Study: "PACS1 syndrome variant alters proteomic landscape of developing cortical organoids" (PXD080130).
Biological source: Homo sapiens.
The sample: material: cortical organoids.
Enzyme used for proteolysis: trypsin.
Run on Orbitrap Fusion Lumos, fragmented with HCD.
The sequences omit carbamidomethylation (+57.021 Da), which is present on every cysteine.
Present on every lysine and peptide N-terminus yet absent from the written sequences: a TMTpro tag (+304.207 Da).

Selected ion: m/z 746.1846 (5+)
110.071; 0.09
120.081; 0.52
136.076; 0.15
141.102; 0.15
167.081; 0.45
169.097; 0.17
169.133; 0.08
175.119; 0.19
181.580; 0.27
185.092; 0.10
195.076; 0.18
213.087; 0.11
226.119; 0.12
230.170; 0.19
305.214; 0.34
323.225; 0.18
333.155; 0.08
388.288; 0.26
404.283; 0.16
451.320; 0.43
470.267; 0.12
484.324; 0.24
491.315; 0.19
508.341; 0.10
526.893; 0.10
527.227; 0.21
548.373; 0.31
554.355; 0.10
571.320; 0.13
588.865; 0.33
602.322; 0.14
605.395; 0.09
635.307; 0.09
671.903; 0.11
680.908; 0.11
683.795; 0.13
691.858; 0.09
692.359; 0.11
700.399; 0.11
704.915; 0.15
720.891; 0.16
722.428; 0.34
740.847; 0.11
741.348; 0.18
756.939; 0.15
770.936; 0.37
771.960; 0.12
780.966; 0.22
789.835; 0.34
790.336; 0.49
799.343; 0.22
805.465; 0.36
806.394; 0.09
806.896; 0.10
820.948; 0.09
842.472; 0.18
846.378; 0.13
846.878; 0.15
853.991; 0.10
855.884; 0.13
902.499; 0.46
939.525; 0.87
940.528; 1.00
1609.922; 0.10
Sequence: VSPSKS[Phospho]PSLSPS[Phospho]PPS[Phospho]PLEKTPLGER (0.40); alternatively VSPSKS[Phospho]PSLS[Phospho]PSPPS[Phospho]PLEKTPLGER (0.35); alternatively VSPSKS[Phospho]PS[Phospho]LSPSPPS[Phospho]PLEKTPLGER (0.10)
Localization is not certain.
Species: Homo sapiens
Peak assignments, taking the likeliest candidate: 175.119 (y(1)); 305.214 (intact tag); 404.283 (b(1)); 491.315 (b(2)); 554.355 (b(5) 2+); 571.320 (y(5)); 588.865 (b(6)-H3PO4 2+); 602.322 (y(13) 3+); 680.908 (b(8)-H3PO4 2+); 720.891 (b(8)-H2O 2+); 722.428 (y(10) 2+); 756.939 (y(11)-H3PO4 2+); 780.966 (b(10)-H3PO4 2+); 805.465 (y(12)-H3PO4 2+); 820.948 (b(10)-H2O 2+); 853.991 (y(13)-H3PO4 2+); 1609.922 (y(12)-H3PO4)